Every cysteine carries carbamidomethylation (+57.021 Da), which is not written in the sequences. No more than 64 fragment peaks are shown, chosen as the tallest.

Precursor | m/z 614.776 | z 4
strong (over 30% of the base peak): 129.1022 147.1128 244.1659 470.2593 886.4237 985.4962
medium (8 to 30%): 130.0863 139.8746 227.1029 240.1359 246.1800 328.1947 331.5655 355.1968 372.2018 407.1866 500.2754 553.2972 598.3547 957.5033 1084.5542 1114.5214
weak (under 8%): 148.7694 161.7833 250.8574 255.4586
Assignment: VPEKVEDDDEADEEEEKPEPK (confidence 90%)
Modifications: none
Formula: C102H158N24O46
Calculated monoisotopic mass: 2455.0762 Da
Bond coverage: 6 of 20
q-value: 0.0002
Peak labels: y1-H2O 129.1022 | y1-NH3 130.0863 | y1 147.1128 | int. PE 227.1029 | y2 244.1659 | y3-H2O 355.1968 | y4 470.2593 | y5 598.3547 | y8 985.4962 | y9 1114.5214

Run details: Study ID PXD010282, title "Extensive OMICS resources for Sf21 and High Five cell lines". Organisms in this study: Spodoptera frugiperda and Trichoplusia ni. Recorded for this sample: strain: High Five; material: cells; extract: tryptic peptides, high pH reversed-phase prefractionated; method: MaxQuant Andromeda peak list, HCD FTMS. The proteins were cleaved with trypsin. Processing: isotope clusters collapsed and converted to charge 1; other peaks left as measured.